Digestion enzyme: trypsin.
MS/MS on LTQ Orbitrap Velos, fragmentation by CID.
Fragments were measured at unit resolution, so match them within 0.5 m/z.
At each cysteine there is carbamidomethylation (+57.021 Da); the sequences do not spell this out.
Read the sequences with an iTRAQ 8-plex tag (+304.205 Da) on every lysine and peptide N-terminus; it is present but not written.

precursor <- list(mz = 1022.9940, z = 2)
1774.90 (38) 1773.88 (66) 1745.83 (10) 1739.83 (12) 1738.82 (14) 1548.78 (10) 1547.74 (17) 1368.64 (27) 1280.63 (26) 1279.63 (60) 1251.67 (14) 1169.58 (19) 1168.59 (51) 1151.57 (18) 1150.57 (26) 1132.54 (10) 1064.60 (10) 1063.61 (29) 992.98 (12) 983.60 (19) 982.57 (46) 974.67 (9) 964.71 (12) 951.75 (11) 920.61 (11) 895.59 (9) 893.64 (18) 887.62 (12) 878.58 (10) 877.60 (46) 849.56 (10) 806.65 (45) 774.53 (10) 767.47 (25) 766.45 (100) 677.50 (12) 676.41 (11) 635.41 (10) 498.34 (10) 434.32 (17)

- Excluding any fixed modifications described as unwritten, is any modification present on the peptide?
  No, there is none to report.

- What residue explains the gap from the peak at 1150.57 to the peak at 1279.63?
  Spacing 129.06 -> glutamate (E), residue mass 129.04.

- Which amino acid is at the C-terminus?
  Residue: arginine (R).

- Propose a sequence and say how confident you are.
  ESRAEGESEGPNPEPR
Confidence in the match: very strong
Also possible: none in contention

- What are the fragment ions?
  * 498.34 = y4
* 766.45 = y7
* 895.59 = y8
* 982.57 = y9
* 1168.59 = y11
* 1368.64 = y13
* 806.65 = y15++
* 434.32 = b1
* 677.50 = b3
* 877.60 = b5
* 1063.61 = b7
* 1150.57 = b8
* 1279.63 = b9
* 1547.74 = b12
* 774.53 = b12++
* 1773.88 = b14
* 887.62 = b14++
* 1132.54 = b8-H2O
* 849.56 = a5
* 1251.67 = a9
* 767.47 = y7 isotope
* 878.58 = b5 isotope
* 983.60 = y9 isotope
* 1064.60 = b7 isotope
* 1169.58 = y11 isotope
* 1548.78 = b12 isotope
* 1774.90 = b14 isotope

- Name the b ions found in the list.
  b1, b3, b5, b7, b8, b9, b12 and b14.